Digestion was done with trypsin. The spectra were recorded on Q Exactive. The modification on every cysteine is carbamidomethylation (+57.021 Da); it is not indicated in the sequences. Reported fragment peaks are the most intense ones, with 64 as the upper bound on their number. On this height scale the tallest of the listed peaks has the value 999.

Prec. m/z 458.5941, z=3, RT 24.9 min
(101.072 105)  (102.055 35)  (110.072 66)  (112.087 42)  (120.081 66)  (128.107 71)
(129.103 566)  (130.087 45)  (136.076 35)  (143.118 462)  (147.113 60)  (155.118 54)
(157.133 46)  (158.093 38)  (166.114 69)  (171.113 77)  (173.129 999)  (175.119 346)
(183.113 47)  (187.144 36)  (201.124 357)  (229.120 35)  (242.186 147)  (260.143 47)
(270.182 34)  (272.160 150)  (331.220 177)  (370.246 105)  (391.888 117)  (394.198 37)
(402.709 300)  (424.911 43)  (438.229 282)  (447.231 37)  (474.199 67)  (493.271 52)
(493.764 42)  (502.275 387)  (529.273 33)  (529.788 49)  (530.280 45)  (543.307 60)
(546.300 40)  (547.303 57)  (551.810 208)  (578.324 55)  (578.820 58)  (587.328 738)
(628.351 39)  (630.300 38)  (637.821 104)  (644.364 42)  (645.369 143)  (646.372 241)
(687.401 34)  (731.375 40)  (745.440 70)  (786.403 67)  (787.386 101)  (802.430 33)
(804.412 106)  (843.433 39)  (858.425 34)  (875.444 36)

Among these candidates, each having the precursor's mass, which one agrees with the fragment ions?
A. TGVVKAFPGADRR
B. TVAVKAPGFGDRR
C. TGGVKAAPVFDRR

B - TVAVKAPGFGDRR.

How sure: 99%
Peak identities: [(173.129, "a2"), (587.328, "y11(2+)"), (143.118, "internal-VA-CO"), (502.275, "y9(2+)"), (201.124, "b2"), (175.119, "y1"), (402.709, "y7(2+)"), (438.229, "y8(2+)"), (551.810, "y10(2+)"), (331.220, "y2"), (272.160, "b3"), (391.888, "y11(3+)"), (804.412, "y7"), (370.246, "internal-AVKA"), (787.386, "y7-NH3"), (171.113, "internal-VA"), (166.114, "y2(2+)"), (786.403, "y7-H2O"), (474.199, "internal-PGFGD"), (120.081, "F immonium"), (578.820, "y11-NH3(2+)"), (578.324, "y11-H2O(2+)"), (493.271, "y9-H2O(2+)"), (183.113, "b2-H2O"), (424.911, "y12(3+)"), (493.764, "y9-NH3(2+)"), (112.087, "R-NH3 immonium"), (628.351, "y12-NH3(2+)"), (158.093, "y1-NH3"), (630.300, "internal-PGFGDR"), (394.198, "y7-NH3(2+)"), (875.444, "y8"), (270.182, "internal-VAV"), (858.425, "y8-NH3")]